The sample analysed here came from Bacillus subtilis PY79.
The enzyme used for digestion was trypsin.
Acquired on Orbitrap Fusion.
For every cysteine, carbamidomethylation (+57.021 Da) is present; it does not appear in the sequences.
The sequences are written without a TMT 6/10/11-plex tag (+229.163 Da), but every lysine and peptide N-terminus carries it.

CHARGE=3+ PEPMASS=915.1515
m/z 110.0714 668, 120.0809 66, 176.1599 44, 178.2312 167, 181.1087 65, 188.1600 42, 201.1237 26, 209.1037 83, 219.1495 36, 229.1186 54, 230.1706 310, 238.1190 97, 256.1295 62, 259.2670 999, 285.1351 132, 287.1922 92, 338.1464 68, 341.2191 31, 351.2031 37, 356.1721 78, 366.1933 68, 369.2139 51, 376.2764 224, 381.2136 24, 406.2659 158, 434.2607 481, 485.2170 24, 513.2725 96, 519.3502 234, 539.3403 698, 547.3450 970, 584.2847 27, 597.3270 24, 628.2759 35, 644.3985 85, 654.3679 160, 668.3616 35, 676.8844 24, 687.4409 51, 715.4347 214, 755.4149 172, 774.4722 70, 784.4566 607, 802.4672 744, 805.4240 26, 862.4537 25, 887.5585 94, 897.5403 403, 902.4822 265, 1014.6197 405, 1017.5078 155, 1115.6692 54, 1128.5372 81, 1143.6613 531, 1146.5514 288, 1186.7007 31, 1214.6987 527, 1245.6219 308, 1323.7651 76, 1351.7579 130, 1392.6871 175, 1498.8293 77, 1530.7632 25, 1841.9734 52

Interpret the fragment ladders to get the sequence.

For precursor m/z 915.1515 and charge 3+: neutral mass 2742.433 Da.

y ions in order from the C-terminus, measured from water plus a proton (19.018):
y1 376.2764: +357.2586 = K(+229.16)
y2 539.3403: +163.0639 = Y
y3 654.3679: +115.0276 = D
y4 755.4149: +101.0470 = T
y5 902.4822: +147.0673 = F
y6 1017.5078: +115.0256 = D
y7 1146.5514: +129.0436 = E
y8 1245.6219: +99.0705 = V
y9 1392.6871: +147.0652 = F
Difference between MH+ and the last y ion: 1350.75 = unidentified residues

b series, N-terminal residue first, counted from a proton (1.007):
b1 287.1922: +286.1849 = G with the terminal +229.16
b2 434.2607: +147.0685 = F
b3 547.3450: +113.0843 = L/I
b4 644.3985: +97.0535 = P
b5 715.4347: +71.0362 = A
b6 802.4672: +87.0325 = S
b8 1014.6197: +212.1525 = a gap (could be L/I + V, in either order)
b9 1143.6613: +129.0416 = E
b10 1214.6987: +71.0374 = A
b11 1351.7579: +137.0592 = H
b12 1498.8293: +147.0714 = F
b(n) 1841.9734: +343.1441 = unidentified residues

Together the steps give GFLPAS(212.1525 Da)EAHFVEDFTDYK, with each open stretch written as its mass. I and L are not distinguished.

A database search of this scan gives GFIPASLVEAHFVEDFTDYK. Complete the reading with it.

- LV: calculated 212.152, observed 212.1525
Its calculated mass is 2742.431 Da, and the precursor gives 2742.433.

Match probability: 99%
Annotation: 547.35 b3 | 802.47 b6 | 539.34 y2 | 110.07 immonium H | 784.46 b6-H2O | 1143.66 b9 | 1214.70 b10 | 434.26 b2 | 1014.62 b8 | 897.54 b7-H2O | 230.17 intact tag | 1245.62 y8 | 1146.55 y7 | 902.48 y5 | 519.35 a3 | 376.28 y1 | 715.43 b5 | 1392.69 y9 | 755.41 y4 | 654.37 y3 | 406.27 a2 | 1017.51 y6 | 285.14 HF internal | 1351.76 b11 | 238.12 PAS-H2O internal | 287.19 b1 | 644.40 b4 | 209.10 AH internal | 1128.54 y7-H2O | 356.17 AHF internal | 1498.83 b12 | 1323.77 a11 | 774.47 a6 | 338.15 EAH internal | 120.08 immonium F | 181.11 AH-CO internal | 256.13 PAS internal | 1115.67 a9 | 229.12 VE internal | 1841.97 b15 | 369.21 IPAS internal | 687.44 a5 | 1186.70 a10 | 201.12 SL internal | 597.33 PASLVE internal | 485.22 EAHF internal